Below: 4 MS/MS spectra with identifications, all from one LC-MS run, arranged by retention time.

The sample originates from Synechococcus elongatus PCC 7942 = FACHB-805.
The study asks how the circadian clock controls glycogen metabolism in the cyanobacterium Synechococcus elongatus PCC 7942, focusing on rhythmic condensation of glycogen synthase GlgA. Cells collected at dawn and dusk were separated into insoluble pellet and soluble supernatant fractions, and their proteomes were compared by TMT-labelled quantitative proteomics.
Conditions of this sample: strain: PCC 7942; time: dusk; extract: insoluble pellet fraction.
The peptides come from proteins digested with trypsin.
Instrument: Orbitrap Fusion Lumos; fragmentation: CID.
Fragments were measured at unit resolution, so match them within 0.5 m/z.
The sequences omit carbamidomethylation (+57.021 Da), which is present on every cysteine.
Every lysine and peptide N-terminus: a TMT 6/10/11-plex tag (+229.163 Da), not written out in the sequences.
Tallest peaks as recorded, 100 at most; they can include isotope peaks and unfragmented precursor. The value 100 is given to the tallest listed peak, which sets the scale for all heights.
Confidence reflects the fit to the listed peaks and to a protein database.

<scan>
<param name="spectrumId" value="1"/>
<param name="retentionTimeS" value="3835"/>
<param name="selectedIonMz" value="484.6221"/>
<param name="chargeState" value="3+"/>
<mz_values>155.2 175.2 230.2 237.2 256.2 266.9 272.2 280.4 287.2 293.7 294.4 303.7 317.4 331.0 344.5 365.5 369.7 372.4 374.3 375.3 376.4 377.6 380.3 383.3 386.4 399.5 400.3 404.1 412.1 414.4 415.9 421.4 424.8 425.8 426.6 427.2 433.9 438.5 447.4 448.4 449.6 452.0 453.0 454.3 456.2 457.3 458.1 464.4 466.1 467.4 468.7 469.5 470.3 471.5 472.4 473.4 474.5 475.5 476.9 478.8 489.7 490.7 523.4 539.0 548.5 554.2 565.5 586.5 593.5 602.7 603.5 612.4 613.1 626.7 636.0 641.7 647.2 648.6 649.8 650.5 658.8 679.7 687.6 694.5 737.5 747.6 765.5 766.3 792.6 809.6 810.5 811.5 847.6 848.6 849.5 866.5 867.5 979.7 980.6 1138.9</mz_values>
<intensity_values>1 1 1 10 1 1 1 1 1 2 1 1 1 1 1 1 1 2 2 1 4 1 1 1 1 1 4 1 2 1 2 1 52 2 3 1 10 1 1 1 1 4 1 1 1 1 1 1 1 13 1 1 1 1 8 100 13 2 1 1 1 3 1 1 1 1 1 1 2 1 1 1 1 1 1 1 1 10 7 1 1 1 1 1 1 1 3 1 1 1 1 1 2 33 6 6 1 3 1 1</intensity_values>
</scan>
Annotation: 473.4 y2; 424.8 b6-H2O++; 848.6 b6-H2O; 474.5 y2 isotope; 433.9 b6++; 237.2 y2++; 849.5 b6-H2O isotope; 866.5 b6; 376.4 y1; 979.7 b7; 765.5 b5; 293.7 y3++; 867.5 b6 isotope; 766.3 b5 isotope; 980.6 b7 isotope
Proposed peptide: AYETATLPK
Reliability: 0.99
Next best: none close
Protein match: Serine--glyoxylate transaminase (Synpcc7942_0191, Q31RU6)

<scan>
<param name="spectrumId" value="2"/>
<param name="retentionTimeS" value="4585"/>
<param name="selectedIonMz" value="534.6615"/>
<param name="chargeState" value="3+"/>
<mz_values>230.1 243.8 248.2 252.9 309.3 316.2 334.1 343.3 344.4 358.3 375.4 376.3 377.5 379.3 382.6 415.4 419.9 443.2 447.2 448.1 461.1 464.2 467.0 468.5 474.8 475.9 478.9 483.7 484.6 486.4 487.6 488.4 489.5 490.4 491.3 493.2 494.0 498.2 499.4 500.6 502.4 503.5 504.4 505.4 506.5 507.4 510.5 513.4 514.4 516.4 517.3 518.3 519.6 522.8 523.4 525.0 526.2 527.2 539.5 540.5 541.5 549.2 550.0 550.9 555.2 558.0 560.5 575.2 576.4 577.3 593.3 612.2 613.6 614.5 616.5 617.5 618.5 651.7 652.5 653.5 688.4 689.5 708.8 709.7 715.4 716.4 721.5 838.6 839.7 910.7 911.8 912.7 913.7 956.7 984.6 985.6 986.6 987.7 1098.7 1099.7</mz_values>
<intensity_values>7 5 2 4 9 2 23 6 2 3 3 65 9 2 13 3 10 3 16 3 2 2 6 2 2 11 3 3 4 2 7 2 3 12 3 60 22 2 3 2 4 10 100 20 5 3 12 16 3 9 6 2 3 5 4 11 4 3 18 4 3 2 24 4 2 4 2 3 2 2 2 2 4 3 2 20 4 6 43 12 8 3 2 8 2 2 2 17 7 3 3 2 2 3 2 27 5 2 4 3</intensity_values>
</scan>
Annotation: 504.4 y2; 376.3 y1; 493.2 b7++; 652.5 b4; 985.6 b7; 550.0 b8++; 617.5 y3; 505.4 y2 isotope; 539.5 b3; 838.6 b6; 447.2 y5++; 653.5 b4 isotope; 475.9 y6++; 419.9 b6++; 309.3 y3++; 377.5 y1 isotope; 839.7 b6 isotope; 343.3 b1; 986.6 b7 isotope; 618.5 y3 isotope; 1098.7 b8; 540.5 b3 isotope; 1099.7 b8 isotope; 486.4 y2-H2O
Proposed peptide: LPVLGEM[+15.9949]IQK
Reliability: 0.99
Next best: none close

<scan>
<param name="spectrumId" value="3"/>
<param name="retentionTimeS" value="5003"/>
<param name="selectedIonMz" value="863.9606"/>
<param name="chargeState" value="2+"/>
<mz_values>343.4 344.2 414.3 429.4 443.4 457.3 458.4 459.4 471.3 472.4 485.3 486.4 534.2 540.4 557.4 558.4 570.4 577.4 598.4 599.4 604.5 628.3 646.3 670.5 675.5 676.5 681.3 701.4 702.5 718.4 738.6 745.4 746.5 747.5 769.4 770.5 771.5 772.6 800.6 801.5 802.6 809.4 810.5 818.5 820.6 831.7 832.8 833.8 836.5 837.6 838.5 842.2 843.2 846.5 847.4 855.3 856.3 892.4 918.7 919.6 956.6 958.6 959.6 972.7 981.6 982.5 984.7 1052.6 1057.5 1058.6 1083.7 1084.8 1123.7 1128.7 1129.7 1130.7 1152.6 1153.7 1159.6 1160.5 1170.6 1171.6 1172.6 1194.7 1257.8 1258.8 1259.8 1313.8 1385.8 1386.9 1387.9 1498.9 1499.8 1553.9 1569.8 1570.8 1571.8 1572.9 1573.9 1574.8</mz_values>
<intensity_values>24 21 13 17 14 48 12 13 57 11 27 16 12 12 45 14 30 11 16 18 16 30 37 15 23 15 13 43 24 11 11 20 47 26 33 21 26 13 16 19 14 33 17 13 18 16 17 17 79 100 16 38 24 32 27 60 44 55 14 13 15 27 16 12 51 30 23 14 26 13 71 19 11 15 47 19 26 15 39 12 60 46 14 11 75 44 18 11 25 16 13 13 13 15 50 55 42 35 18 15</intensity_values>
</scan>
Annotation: 1170.6 b8; 855.3 prec-H2O++; 1171.6 b8 isotope; 557.4 y5; 809.4 b5; 771.5 y7; 1152.6 b8-H2O; 1057.5 b7; 810.5 b5 isotope; 1153.7 b8-H2O isotope; 670.5 y6; 956.6 b6; 918.7 y8; 558.4 y5 isotope; 681.3 b4; 772.6 y7 isotope; 1058.6 b7 isotope; 534.2 b3; 540.4 y5-NH3
Proposed peptide: GSCFQFTLPLATR
Reliability: 0.90
Next best: none close

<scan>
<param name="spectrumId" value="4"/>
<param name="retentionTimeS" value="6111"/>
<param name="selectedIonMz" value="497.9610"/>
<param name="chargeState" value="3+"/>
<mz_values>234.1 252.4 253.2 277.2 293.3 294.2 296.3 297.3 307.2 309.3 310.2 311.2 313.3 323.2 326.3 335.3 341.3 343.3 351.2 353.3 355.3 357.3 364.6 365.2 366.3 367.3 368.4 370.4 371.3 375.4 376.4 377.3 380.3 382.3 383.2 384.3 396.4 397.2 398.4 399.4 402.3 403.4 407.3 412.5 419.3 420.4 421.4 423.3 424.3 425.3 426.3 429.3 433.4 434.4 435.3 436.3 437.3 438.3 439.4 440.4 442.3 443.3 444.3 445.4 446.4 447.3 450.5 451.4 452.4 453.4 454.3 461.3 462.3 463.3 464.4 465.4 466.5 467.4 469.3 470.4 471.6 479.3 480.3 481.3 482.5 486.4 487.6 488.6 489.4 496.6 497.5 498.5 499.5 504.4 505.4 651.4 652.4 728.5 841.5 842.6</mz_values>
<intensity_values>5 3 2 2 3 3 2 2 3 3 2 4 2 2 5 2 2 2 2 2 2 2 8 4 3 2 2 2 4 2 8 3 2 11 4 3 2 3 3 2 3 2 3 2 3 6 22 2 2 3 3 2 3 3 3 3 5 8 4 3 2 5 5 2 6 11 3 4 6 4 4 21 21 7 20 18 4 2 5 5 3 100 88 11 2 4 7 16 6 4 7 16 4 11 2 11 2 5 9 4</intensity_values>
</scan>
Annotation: 421.4 b6++; 651.4 y3; 504.4 y2; 841.5 b6; 376.4 y1; 728.5 b5; 842.6 b6 isotope; 377.3 y1 isotope; 429.3 b2; 652.4 y3 isotope; 505.4 y2 isotope
Proposed peptide: QAGNQLFQK
Reliability: 0.90
Next best: none close
Protein match: Allophycocyanin alpha chain (apcA, P06112)